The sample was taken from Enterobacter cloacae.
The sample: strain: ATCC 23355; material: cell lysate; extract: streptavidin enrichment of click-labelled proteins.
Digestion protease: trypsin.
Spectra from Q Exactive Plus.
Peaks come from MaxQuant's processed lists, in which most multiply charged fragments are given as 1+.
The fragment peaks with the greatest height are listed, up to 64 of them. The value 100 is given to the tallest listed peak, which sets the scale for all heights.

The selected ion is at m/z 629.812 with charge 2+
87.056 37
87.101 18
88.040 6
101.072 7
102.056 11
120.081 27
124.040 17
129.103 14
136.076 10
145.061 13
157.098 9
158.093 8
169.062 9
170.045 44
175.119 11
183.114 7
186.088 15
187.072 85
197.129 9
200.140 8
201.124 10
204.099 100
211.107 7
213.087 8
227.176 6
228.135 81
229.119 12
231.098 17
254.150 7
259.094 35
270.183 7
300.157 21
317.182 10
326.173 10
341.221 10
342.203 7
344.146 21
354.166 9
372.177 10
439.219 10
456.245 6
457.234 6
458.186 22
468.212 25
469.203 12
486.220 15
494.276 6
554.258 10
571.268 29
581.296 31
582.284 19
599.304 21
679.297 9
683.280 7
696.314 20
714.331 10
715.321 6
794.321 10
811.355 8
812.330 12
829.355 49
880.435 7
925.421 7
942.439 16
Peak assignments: {"N immonium": 87.056, "D immonium": 88.040, "a1": 102.056, "y2-H2O": 186.088, "y2-NH3": 187.072, "int. LN-CO": 200.140, "int. LD-CO": 201.124, "y2": 204.099, "int. IL": 227.176, "int. LN": 228.135, "int. LD": 229.119, "a2": 231.098, "b2": 259.094, "y3-NH3": 300.157, "y3": 317.182, "int. LNL": 341.221, "int. DIL": 342.203, "int. LDD": 344.146, "b3-H2O": 354.166, "b3": 372.177, "int. LNLD": 456.245, "int. NLDD": 458.186, "b4-H2O": 468.212, "b4": 486.220, "b5-H2O": 581.296, "b5": 599.304, "b6-H2O": 696.314, "b6": 714.331, "b7-H2O": 811.355, "b7-NH3": 812.330, "b7": 829.355, "b8-NH3": 925.421, "b8": 942.439}
Sequence: EELNLDDILNA, near certain, 99%
PTMs: none
Chemical formula: C53H87N13O22
Theoretical neutral mass: 1257.6089 Da
Intensity explained: 67%
Cleavages seen: 8 of 10
Organism: Enterobacter cloacae
Neutral mass: 1257.609 Da
Residues the ladder does not order: N10-A11